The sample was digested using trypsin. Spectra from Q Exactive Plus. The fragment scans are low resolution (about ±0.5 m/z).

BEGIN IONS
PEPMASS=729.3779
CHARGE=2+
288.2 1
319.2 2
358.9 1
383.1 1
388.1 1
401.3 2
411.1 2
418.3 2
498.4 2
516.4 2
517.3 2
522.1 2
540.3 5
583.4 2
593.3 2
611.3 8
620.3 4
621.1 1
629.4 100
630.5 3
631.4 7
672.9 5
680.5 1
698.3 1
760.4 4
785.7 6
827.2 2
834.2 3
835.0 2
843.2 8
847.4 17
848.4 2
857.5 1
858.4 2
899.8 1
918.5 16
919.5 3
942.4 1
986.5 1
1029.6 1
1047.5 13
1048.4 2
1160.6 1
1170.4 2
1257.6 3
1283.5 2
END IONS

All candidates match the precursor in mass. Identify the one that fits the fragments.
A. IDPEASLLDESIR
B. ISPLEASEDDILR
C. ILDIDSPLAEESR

Chosen: B (ISPLEASEDDILR).

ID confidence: confident
Marked peaks: 516.4 -> y_4, 631.4 -> y_5, 760.4 -> y_6, 847.4 -> y_7, 918.5 -> y_8, 1047.5 -> y_9, 1257.6 -> y_11, 629.4 -> y_11²⁺, 672.9 -> y_12²⁺, 411.1 -> b_4, 540.3 -> b_5, 611.3 -> b_6, 1283.5 -> b_12, 620.3 -> y_11-H2O²⁺, 593.3 -> b_6-H2O, 848.4 -> y_7 13C, 919.5 -> y_8 13C, 1048.4 -> y_9 13C